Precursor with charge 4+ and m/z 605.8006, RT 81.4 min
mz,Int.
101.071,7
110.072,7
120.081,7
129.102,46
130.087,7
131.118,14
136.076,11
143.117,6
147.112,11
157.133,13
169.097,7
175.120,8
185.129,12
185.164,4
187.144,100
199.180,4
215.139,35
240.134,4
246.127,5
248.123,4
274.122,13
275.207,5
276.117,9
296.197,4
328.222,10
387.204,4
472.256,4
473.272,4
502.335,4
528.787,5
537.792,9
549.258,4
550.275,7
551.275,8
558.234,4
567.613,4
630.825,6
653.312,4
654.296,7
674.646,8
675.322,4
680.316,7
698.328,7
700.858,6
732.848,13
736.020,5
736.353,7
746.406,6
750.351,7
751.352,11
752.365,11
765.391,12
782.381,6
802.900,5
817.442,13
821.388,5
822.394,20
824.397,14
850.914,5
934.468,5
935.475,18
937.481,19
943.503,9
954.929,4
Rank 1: TLLALGC(+47.98)HVGM(+15.99)ADEKAEDNLKK (confidence 85%)
PTMs: trioxidation on C7 and oxidation on M11; Monoisotopic mass: 2419.1723 Da; Precursor error: +0.4 ppm; Intensity explained: 55%; Bond coverage: 15 of 21; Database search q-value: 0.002; Protein: Ryanodine receptor 1 (Ryr1, E9PZQ0); Taxon: Mus musculus
What each peak is:
| m/z | ion |
|---|---|
| 147.11 | y1 |
| 275.21 | y2 |
| 502.34 | y4 |
| 746.41 | y6 |
| 817.44 | y7 |
| 473.27 | y8^2+ |
| 537.79 | y9^2+ |
| 630.83 | y11^2+ |
| 732.85 | y13^2+ |
| 782.38 | y14^2+ |
| 850.91 | y15^2+ |
| 567.61 | y15^3+ |
| 954.93 | y17^2+ |
| 674.65 | y18^3+ |
| 698.33 | y19^3+ |
| 736.02 | y20^3+ |
| 215.14 | b2 |
| 328.22 | b3 |
| 129.10 | y1-18 |
| 130.09 | y1-17 |
| 528.79 | y9-18^2+ |
| 700.86 | y13-64^2+ |
| 187.14 | a2 |
| 157.13 | internal LA-28 |
| 185.13 | internal LA |
| 110.07 | immonium H |
| 736.35 | y20^3+ M+1 |

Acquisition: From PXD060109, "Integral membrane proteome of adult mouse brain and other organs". The biological source of the sample is Mus musculus. Sample details: genotype: wild type; material: skeletal muscle; extract: integral membrane fraction (carbonate-extracted); time: adult. Protease for the digest: trypsin.